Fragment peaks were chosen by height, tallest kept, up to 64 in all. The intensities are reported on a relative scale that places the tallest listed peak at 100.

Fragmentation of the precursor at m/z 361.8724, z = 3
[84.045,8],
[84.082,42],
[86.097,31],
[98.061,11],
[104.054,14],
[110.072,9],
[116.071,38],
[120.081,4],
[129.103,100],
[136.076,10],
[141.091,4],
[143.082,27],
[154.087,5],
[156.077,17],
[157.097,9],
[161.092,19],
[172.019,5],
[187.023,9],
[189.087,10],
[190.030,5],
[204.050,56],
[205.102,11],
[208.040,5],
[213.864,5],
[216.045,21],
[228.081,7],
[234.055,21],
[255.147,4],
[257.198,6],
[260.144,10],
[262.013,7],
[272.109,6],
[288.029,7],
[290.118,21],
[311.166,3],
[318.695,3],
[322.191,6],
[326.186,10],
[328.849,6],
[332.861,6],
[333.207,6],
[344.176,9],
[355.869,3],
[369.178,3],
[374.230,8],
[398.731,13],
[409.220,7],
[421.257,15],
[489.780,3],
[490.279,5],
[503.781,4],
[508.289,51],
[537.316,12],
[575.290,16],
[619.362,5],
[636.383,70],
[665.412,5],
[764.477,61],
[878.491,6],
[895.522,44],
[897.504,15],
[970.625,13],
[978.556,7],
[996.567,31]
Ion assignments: 84.082 immonium K-NH3 | 104.054 immonium M | 120.081 immonium F | 161.092 a2 | 189.087 b2 | 318.695 y5^2 | 332.861 y8^3 | 355.869 p-H2O^3 | 374.230 y6-NH3^2 | 421.257 y3 | 489.780 y8-H2O^2 | 490.279 y4-H2O | 508.289 y4 | 619.362 y5-NH3 | 636.383 y5 | 764.477 y6 | 878.491 y7-NH3 | 895.522 y7 | 978.556 y8-H2O | 996.567 y8
Sequence: STMKKSFRV
ID confidence: 99%
Chemical formula: C47H82N14O13S
Theoretical neutral mass: 1082.5906 Da
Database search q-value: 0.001
Organism: Homo sapiens
Neutral mass: 1082.595 Da
Order not fixed by the main ion series: F7-V9

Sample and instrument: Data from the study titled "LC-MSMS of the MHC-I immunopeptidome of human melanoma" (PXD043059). The biological source of the sample is Homo sapiens. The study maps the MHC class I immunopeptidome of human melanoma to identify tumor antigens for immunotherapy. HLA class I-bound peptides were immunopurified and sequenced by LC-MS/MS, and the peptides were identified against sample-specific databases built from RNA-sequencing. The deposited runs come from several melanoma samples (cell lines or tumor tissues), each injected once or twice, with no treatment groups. Recorded for this sample: extract: MHC class I immunoprecipitated peptides. Protease treatment was omitted before the peptides were measured. Instrument for these spectra: orbitrap.